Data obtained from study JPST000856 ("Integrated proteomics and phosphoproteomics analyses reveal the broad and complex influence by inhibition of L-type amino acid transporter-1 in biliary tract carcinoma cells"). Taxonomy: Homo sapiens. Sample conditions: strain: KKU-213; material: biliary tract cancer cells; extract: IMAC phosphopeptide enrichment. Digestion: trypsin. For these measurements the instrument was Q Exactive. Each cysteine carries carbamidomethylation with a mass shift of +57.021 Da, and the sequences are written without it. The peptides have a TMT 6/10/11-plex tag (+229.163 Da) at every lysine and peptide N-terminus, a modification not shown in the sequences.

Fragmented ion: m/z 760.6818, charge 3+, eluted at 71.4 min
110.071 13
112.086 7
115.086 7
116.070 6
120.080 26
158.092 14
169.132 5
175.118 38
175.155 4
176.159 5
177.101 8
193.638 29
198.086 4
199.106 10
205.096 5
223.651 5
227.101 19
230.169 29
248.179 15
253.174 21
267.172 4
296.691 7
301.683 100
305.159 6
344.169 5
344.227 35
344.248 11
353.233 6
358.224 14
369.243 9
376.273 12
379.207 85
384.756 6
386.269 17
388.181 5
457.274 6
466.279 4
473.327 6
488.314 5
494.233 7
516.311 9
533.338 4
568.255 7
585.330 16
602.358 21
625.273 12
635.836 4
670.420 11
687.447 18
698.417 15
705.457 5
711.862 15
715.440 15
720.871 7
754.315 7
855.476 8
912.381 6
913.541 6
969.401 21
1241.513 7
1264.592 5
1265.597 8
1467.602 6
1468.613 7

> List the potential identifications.
RFS[Phospho]IPESGQGGTEMDGFR
Chance of being right: 99%
Close rivals: -

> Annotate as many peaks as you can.
301.68 b3-H3PO4++, 379.21 y3+, 175.12 y1+, 230.17 cleaved tag, 193.64 b1++, 120.08 F immonium, 602.36 b3-H3PO4+, 969.40 y9+, 227.10 int PE, 386.27 b1+, 715.44 b4-H3PO4+, 158.09 y1-NH3+, 358.22 b4-H3PO4++, 625.27 y5+, 199.11 int PE-CO, 516.31 b2-NH3+, 177.10 int GF-CO, 1468.61 y14+ M+1, 494.23 y4+, 1241.51 y12+, 754.32 y6+, 112.09 R-NH3 immonium, 1467.60 y14+, 305.16 y2-NH3+, 912.38 y8+, 205.10 int GF, 533.34 b2+, 635.84 b10-H3PO4++, 267.17 b2++